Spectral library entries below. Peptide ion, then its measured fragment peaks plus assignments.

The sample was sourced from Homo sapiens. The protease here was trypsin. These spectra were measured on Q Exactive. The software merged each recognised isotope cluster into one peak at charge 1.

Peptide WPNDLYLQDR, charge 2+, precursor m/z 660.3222
159.091,24% (imm. W)
170.059,29%
175.118,10% (y1)
187.142,5%
212.102,4% (int. PN)
239.116,6%
256.143,4% (a2)
284.138,5% (b2)
290.143,5% (y2)
294.121,4%
327.127,10% (int. PND)
364.128,10%
381.155,3% (b3-NH3)
395.191,2%
398.182,1% (b3)
418.202,12% (y3)
440.211,4% (int. PNDL)
468.181,6%
496.178,12% (b4-NH3)
513.206,1% (b4)
531.286,28% (y4)
564.245,2%
581.268,3%
603.295,4%
609.266,2% (b5-NH3)
643.292,2%
651.807,5% (precursor-NH3++)
694.346,50% (y5)
731.397,1%
772.332,1% (b6-NH3)
807.432,23% (y6)
922.455,27% (y7)
1002.458,3%
1003.438,2%
1036.500,43% (y8)
1047.485,1%
1116.528,2% (y9-NH3)
1133.552,100% (y9)
1188.547,2%
1319.631,26% (precursor)
Conf.: 0.99